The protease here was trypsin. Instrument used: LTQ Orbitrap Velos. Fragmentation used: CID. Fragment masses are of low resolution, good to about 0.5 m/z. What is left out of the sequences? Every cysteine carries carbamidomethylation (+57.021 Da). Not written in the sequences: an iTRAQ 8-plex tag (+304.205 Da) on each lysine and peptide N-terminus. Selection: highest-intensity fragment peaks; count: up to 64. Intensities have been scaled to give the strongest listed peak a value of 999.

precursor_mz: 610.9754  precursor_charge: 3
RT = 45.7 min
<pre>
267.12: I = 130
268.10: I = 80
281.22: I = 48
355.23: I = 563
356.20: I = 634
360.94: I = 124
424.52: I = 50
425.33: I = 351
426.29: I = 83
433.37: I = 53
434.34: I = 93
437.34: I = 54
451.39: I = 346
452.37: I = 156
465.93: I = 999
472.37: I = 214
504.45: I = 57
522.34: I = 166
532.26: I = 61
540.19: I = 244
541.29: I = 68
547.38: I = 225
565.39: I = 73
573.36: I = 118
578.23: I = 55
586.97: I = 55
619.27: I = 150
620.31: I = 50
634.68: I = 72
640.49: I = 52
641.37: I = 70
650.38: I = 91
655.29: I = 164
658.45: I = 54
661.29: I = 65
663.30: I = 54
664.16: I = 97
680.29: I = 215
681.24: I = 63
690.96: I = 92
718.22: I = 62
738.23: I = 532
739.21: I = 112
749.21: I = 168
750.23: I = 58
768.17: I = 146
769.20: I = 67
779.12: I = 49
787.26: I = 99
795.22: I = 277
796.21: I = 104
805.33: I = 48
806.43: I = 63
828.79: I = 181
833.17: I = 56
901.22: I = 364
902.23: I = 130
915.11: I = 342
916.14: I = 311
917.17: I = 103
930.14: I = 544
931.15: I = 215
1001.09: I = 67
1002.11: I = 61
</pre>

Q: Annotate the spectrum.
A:
y8^2+	465.93
y4	532.26
y9^2+	547.38
y5	619.27
y5 isotope	620.31
b9^2+	650.38
y11-18^2+	655.29
y11^2+	664.16
y6	718.22
b4	738.23
b4 isotope	739.21
b12^2+	828.79
y7	833.17
b5	901.22
b5 isotope	902.23
y8	930.14
y8 isotope	931.15

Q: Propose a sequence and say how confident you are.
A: QASFYPDVSEEVR, probability 0.99

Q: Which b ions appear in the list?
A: b4, b5, b9 and b12.

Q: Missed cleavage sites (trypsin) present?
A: It has none.

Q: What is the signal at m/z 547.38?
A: Assignment for m/z 547.38: y9^2+, i.e. the last 9 residues (YPDVSEEVR), charge 2+.

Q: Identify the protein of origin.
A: Talin 2 (Tln2, D3ZA84, Rattus norvegicus), residues 2224 to 2236; the same sequence is also encoded elsewhere (other genes: 1).